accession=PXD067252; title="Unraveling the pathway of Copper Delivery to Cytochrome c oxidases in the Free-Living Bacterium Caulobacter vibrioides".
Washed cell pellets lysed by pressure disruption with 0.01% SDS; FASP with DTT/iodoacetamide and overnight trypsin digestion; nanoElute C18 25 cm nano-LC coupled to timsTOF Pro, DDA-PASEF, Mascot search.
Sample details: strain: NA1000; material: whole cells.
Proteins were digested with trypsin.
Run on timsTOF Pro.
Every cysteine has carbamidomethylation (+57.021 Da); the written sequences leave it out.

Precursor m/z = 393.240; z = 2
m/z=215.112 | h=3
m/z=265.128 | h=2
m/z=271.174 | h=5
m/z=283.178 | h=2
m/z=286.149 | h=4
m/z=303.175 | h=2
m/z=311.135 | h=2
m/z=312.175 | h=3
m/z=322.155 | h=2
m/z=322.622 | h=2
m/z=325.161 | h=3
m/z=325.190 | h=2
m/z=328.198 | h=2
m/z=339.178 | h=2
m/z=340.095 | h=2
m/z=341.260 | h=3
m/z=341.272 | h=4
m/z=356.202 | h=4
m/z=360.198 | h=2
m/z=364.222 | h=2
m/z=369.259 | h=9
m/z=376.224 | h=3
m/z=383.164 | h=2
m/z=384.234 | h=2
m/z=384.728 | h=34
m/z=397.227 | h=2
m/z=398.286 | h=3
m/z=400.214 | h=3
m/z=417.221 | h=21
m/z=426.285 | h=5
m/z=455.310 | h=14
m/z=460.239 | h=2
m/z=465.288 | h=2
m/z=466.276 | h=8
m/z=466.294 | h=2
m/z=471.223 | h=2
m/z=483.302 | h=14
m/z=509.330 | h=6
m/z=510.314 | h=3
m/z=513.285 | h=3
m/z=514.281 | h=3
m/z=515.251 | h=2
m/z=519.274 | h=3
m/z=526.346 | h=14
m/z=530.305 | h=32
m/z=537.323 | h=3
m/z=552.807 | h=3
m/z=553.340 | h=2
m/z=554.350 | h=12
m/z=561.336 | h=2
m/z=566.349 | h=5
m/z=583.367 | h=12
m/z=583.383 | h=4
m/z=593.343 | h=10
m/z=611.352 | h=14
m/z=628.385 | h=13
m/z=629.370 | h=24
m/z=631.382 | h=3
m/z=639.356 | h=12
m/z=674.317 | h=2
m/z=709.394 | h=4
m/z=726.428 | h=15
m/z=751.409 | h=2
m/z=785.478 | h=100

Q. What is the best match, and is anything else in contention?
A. {"RVLGGQR": "high"}

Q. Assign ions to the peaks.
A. 303.175: y2, 360.198: y3, 417.221: y4, 530.305: y5, 629.370: y6, 369.259: b3, 426.285: b4, 483.302: b5, 611.352: b6, 286.149: y2-NH3, 513.285: y5-NH3, 465.288: b5-H2O, 466.276: b5-NH3, 593.343: b6-H2O, 341.272: a3, 398.286: a4, 455.310: a5, 583.367: a6, 384.234: parent-H2O++, 384.728: parent-NH3++

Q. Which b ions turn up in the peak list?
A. b3, b4, b5 and b6.